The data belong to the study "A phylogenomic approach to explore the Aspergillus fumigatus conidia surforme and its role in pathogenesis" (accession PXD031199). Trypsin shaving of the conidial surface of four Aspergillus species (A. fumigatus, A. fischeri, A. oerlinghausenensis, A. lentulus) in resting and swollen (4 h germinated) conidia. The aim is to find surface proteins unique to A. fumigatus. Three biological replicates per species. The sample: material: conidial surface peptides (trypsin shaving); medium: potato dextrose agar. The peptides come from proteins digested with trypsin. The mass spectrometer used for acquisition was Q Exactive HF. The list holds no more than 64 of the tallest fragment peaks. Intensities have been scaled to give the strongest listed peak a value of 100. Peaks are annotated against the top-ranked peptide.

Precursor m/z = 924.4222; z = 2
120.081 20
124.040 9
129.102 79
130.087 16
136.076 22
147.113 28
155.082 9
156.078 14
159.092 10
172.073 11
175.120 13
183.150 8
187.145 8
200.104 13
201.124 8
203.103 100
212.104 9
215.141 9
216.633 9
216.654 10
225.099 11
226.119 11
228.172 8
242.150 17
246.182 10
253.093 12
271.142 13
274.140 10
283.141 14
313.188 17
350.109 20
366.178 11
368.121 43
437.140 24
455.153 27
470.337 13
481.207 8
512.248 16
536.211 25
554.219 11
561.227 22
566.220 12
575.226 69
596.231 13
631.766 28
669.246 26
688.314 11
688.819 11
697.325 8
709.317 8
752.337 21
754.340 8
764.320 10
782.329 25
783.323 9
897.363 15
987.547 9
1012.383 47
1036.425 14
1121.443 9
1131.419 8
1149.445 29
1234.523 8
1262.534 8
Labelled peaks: 203.103 is y2 +PS | 274.140 is y3 +A | 368.121 is b3 +DDH | 455.153 is b4 +S | 554.219 is b5 +V | 669.246 is b6 +D | 782.329 is b7 +I | 897.363 is b8 +D | 1012.383 is b9 +D | 1149.445 is b10 +H | 575.226 is b10^2 | 1262.534 is b11 +I | 631.766 is b11^2 | 688.314 is b12^2 +L | 752.337 is b13^2 +Q | 350.109 is b3-18 | 437.140 is b4-18 | 536.211 is b5-18 | 764.320 is b7-18 | 1131.419 is b10-18 | 566.220 is b10-18^2 | 754.340 is a7 | 1121.443 is a10 | 200.104 is QA internal | 225.099 is HS internal | 242.150 is LQ internal | 253.093 is DH internal | 271.142 is QAA internal | 313.188 is LQA internal | 366.178 is DHI internal | 481.207 is IDDH internal | 688.819 is b12^2 M+1
Candidate: DDHSVDIDDHILQAAPS [confident, 99%]
Mods: none
Formula: C77H118N22O31
Calculated monoisotopic mass: 1846.8333 Da
Precursor error: -1.9 ppm
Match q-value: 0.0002
Protein match: GPI anchored protein, putative (AFUB_066710, B0Y6F1)
Precursor neutral mass: 1846.830 Da
Residues whose order the peaks leave open: D1-H3, P16-S17